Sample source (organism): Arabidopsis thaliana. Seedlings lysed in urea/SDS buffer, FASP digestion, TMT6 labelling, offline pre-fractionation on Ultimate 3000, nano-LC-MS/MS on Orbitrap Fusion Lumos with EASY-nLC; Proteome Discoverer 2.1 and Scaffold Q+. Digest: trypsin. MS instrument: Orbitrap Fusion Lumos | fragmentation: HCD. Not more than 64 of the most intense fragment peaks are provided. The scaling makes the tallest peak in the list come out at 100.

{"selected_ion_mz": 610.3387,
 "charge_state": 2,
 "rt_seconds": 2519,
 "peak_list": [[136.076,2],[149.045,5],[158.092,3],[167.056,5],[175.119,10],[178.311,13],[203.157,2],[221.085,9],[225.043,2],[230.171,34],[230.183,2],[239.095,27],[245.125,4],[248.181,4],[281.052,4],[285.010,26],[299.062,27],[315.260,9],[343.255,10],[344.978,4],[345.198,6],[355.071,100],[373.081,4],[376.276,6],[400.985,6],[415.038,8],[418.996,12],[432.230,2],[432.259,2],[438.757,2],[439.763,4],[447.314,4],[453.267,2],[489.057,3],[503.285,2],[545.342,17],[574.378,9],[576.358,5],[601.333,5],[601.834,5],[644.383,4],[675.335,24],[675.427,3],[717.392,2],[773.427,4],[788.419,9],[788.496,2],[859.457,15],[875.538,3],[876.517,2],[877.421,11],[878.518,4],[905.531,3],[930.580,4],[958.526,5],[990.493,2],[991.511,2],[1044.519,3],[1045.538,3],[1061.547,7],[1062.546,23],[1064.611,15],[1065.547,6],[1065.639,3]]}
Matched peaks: 175.119 y1 +R | 432.259 y4 +AVS | 545.342 y5 +I | 717.392 y7 +GD | 877.421 y8 +C[Carbamidomethyl] | 343.255 b1 +[TMT6plex]-I | 503.285 b2 +C[Carbamidomethyl] | 675.335 b4 +GD | 788.419 b5 +I | 859.457 b6 +A | 958.526 b7 +V | 158.092 y1-17 | 245.125 y2-17 | 315.260 a1 | 601.333 parent-18^2 | 230.171 tag ion | 601.834 parent-18^2 iso1
Possible peptides:
#1 [TMT6plex]-IC[Carbamidomethyl]GDIAVSR, 0.99
Modifications: a TMT 6/10/11-plex tag on the N-terminus and carbamidomethylation on C2
Precursor mass error: +2.9 ppm
Explained intensity: 30%
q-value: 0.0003
Residues whose order the peaks leave open: G3-D4